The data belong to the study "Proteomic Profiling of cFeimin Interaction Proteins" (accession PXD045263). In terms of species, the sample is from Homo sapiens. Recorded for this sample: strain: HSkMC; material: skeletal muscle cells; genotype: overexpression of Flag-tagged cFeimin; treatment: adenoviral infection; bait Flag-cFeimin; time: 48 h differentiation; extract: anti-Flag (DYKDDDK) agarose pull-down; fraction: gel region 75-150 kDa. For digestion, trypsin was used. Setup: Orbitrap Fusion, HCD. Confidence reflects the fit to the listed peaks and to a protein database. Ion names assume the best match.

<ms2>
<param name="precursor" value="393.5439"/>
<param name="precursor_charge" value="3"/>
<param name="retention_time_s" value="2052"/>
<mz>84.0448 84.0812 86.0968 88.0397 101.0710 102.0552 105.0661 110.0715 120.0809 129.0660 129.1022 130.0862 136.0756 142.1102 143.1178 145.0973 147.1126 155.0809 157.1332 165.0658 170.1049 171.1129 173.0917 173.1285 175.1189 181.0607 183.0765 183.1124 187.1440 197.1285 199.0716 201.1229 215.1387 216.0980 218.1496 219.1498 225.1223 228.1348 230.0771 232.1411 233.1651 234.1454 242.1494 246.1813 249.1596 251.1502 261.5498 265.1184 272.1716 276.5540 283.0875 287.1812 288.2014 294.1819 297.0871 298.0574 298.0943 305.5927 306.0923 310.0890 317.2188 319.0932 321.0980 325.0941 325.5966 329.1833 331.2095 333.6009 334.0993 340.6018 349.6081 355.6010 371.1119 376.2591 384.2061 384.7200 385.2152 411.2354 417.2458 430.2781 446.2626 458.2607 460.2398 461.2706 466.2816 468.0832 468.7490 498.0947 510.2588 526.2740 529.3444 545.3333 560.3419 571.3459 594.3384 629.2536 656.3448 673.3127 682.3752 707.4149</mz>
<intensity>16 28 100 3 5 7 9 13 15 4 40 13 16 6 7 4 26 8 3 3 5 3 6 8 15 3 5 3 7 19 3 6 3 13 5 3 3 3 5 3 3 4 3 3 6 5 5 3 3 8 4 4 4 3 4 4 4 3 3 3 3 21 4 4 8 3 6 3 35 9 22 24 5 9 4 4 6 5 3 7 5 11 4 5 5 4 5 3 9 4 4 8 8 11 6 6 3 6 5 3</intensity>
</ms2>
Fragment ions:
Imm-E-H2O 84.04
Imm-K-NH3 84.08
Imm-L/I 86.10
Imm-D 88.04
Imm-Q 101.07
a1 102.06
y1-H2O 129.10
y1-NH3 130.09
Imm-Y 136.08
y1 147.11
a2 215.14
b2-H2O 225.12
y6++ 411.24
y7-NH3++ 460.24
y3 466.28
y7++ 468.75
y4 594.34
y5 707.41
Peptide: ELDNLQYRK [confident]
Molecular formula: C51H83N15O17; Calculated mass: 1177.6091 Da; Explained intensity: 35%; Backbone bonds with an ion: 6 of 8; Neutral mass: 1177.610 Da